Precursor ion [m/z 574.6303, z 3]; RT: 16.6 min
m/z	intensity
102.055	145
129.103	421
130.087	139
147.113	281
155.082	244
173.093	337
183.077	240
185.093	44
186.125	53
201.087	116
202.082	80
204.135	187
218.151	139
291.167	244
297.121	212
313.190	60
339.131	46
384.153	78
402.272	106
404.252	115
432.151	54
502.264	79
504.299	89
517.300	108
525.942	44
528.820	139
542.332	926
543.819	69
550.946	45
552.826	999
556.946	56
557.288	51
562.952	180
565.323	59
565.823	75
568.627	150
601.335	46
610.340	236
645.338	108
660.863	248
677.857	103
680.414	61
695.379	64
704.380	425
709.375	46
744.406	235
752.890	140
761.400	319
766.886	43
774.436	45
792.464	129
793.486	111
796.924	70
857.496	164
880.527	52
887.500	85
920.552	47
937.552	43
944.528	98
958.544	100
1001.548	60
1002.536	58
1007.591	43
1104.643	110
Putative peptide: EANSTDPSKFKDALAK
Probability: 99%
Calculated mass: 1720.8632 Da | Explained intensity: 59% | Cleavages seen: 13 of 15 | Source protein: ABC transporter substrate-binding protein (GFC01_05365, A0A6N7IQ56) | Position in protein: 341-356 | Order not shown by the fragments: F10-K11, A13-L14
Assigned peaks:
mz,ion
102.055,a1
129.103,y1-H2O
130.087,y1-NH3
147.113,y1
173.093,a2
183.077,b2-H2O
185.093,internal-PS
201.087,b2
202.082,internal-NS
218.151,y2
297.121,b3-H2O
313.190,internal-PSK
384.153,b4-H2O
402.272,y4
504.299,y9++
517.300,y5
543.819,y10-H2O++
552.826,y10++
568.627,prec-H2O+++
601.335,y11-H2O++
610.340,y11++
660.863,y12++
695.379,y13-H2O++
704.380,y13++
752.890,y14-NH3++
761.400,y14++
792.464,y7
796.924,y15++
920.552,y8
1007.591,y9
1104.643,y10
Another precursor seems to contribute: M(ox)RELVVLSGK (2+), giving y2 204.135, y3 291.167, y4 404.252, b5 645.338, b6 744.406, b7 857.496, b8 944.528, b9 1001.548

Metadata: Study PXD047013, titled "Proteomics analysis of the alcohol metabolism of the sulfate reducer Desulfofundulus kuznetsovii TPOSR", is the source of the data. The sample was prepared from Desulfofundulus sp. TPOSR. Sample details: strain: TPOSR (DSM 110707); genome: GCF_011393055.1; material: cells; treatment: lactate (20 mM) as electron donor; time: mid-exponential phase. The digestion used trypsin. Instrument used: Orbitrap Exploris 480. Fragmentation used: HCD.